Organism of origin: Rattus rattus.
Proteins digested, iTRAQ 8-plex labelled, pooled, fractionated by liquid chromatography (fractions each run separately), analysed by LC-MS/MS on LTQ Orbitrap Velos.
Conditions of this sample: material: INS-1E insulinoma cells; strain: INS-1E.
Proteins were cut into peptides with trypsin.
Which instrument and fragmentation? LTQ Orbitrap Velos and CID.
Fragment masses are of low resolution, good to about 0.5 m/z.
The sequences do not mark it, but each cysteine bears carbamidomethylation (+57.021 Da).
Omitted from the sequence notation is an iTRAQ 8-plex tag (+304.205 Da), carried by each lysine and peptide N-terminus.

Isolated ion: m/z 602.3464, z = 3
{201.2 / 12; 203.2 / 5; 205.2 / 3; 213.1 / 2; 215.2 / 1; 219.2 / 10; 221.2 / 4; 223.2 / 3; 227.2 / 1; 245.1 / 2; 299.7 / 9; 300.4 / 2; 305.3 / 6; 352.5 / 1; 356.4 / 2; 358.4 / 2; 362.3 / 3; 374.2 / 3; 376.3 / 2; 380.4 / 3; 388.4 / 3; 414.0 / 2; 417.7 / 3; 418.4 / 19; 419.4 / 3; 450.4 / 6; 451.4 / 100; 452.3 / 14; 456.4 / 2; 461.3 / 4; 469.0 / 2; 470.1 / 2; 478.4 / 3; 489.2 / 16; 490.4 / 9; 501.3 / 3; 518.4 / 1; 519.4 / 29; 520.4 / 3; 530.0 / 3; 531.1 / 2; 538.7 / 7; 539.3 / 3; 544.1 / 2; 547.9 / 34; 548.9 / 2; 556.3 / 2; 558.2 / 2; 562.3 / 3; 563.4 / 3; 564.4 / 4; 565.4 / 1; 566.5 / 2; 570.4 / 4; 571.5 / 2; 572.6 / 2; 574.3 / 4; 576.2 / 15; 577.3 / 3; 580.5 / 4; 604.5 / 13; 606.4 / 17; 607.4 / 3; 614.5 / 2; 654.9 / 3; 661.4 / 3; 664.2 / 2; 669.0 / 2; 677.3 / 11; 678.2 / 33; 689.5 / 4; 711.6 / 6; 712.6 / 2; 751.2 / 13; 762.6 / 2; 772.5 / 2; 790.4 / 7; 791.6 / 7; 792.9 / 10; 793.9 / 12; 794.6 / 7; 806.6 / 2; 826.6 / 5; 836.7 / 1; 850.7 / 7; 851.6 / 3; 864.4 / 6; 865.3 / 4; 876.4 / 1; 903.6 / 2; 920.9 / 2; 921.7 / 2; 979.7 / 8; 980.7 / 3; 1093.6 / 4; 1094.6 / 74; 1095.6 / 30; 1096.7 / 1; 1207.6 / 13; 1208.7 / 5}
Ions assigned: 451.4 [y1], 299.7 [y2^2], 711.6 [y3], 826.6 [y4], 478.4 [y5^2], 418.4 [b1], 519.4 [b2], 606.4 [b3], 850.7 [b5], 979.7 [b6], 1094.6 [b7], 547.9 [b7^2], 1207.6 [b8], 604.5 [b8^2], 678.2 [b9^2], 501.3 [b2-H2O], 419.4 [b1 13C], 452.3 [y1 13C], 520.4 [b2 13C], 607.4 [b3 13C], 712.6 [y3 13C], 851.6 [b5 13C], 980.7 [b6 13C], 1095.6 [b7 13C], 1208.7 [b8 13C]
Top hit: LTSPFEDIFK
Estimated confidence: 99%
Modified residues: only the fixed ones
Monoisotopic mass: 1804.0232 Da
Intensity explained: 60%
Protein match: DNA polymerase alpha subunit B (Pola2, O89043)
Observed mass: 1804.017 Da
Stretches of unproven order: P4-F5